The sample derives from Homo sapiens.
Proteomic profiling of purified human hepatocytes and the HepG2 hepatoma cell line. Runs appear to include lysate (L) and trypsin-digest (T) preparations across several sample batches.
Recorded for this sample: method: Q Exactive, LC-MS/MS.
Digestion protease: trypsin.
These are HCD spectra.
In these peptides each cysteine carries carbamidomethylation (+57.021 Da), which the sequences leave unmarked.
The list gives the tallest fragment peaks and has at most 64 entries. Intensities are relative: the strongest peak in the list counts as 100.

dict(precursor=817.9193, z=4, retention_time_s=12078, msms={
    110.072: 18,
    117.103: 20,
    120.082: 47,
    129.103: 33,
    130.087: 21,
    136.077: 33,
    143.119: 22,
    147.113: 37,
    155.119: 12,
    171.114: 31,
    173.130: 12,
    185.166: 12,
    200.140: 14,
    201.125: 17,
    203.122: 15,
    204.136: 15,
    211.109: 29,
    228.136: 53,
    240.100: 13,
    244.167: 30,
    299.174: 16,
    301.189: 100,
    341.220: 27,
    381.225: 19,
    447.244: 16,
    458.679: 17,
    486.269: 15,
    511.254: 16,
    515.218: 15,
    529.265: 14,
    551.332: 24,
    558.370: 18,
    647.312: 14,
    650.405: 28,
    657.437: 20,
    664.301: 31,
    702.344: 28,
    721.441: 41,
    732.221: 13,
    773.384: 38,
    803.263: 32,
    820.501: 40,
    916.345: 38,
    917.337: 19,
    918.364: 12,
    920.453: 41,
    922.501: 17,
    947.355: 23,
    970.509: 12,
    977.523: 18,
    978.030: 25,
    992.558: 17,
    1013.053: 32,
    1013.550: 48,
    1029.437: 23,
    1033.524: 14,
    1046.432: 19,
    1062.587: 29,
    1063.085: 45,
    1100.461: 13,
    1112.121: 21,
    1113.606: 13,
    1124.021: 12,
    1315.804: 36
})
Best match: VQGSDSDEEVVVATTRIETM[Oxidation]LGDVAVAVHPK [0.90]
Monoisotopic mass: 3267.6293 Da
Explained intensity: 43%
Protein: Valine--tRNA ligase (VARS1, P26640)
What each peak is: 147.113 y1, 244.167 y2, 381.225 y3, 551.332 y5, 650.405 y6, 721.441 y7, 820.501 y8, 992.558 y10, 977.523 y18 2+, 1013.053 y19 2+, 1062.587 y20 2+, 1112.121 y21 2+, 228.136 b2, 947.355 b9, 1046.432 b10, 129.103 y1-H2O, 130.087 y1-NH3, 211.109 b2-NH3, 200.140 a2, 341.220 internal VAVA, 110.072 Imm-H, 978.030 y18 2+ M+1, 1013.550 y19 2+ M+1, 1063.085 y20 2+ M+1